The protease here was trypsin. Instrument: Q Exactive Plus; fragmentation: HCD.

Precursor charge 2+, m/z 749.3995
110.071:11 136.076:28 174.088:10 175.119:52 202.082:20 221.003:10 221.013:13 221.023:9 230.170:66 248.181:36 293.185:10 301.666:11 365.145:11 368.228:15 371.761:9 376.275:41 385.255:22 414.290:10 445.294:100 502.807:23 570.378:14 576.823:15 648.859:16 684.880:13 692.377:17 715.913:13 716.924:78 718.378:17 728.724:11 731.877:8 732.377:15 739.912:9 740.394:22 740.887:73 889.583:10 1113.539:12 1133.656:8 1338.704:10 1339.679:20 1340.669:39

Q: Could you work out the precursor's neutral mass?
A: Neutral mass: 1496.784 Da; formula: (m/z − 1.00728) × 2.

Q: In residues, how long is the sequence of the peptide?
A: Number of residues: 10.

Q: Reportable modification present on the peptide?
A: Yes, the peptide has a TMT 6/10/11-plex tag on K7.

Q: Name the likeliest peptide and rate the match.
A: NSYEDFK(tmt)PLR
Estimated probability: 0.99
Runners-up: nothing close

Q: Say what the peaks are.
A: 136.076 (Imm-Y); 174.088 (a2); 175.119 (y1); 202.082 (b2); 230.170 (whole tag); 365.145 (b3); 368.228 (y3-NH3); 385.255 (y3); 445.294 (y5(2+)); 502.807 (y6(2+)); 648.859 (y8(2+)); 692.377 (y9(2+)); 740.394 (precursor-H2O(2+)); 740.887 (precursor-NH3(2+)); 889.583 (y5); 1113.539 (b7); 1133.656 (y7)

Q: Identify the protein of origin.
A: Phosphoenolpyruvate synthase (E8L03_10395, A0ABX6NGQ3), residues 259 to 268 (other genes whose proteins hold it: 1).

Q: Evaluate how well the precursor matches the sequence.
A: Expected m/z 749.3986; deviation +1.2 ppm.

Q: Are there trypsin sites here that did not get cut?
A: The peptide contains none.

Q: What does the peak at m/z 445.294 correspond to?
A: It is y5(2+) at m/z 445.294: the last 5 residues (FKPLR), charge 2+.